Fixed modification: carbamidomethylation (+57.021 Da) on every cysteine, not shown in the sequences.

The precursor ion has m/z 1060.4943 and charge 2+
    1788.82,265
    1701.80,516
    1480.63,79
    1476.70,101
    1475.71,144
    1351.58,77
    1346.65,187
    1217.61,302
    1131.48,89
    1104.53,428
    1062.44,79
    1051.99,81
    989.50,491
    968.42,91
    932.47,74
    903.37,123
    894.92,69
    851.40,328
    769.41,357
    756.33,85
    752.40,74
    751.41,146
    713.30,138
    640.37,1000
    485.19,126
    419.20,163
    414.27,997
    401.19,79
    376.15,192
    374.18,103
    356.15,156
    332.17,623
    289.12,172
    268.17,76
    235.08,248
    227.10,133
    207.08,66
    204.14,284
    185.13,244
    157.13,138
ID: AIM[+15.9949]SPEEELDGYEPEPLGK [99%]
PTMs: oxidation on M3
Elemental formula: C92H142N20O35S
Theoretical neutral mass: 2118.9667 Da
Share of listed intensity explained: 88%
Taxon: Homo sapiens
Neutral mass: 2118.974 Da
Order not fixed by the main ion series: A1-I2, P5-E7, P14-E15, P16-L17, G18-K19
Fragment ions: 157.13: a2, 185.13: b2, 204.14: y2, 207.08: internal M[+15.9949]S-CO, 227.10: internal PE, 235.08: internal M[+15.9949]S, 268.17: b3-CH4SO, 332.17: b3, 356.15: internal PEE, 401.19: b4-H2O, 414.27: y4, 419.20: b4, 485.19: internal PEEE, 640.37: y6, 713.30: internal PEEELD, 751.41: y7-H2O, 756.33: b7-H2O, 769.41: y7, 851.40: y15^2+, 894.92: y16^2+, 903.37: b8, 932.47: y8, 989.50: y9, 1104.53: y10, 1217.61: y11, 1346.65: y12, 1351.58: b12, 1480.63: b13, 1701.80: y15, 1788.82: y16

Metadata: This one is from Homo sapiens. Ion dissociation was performed by HCD.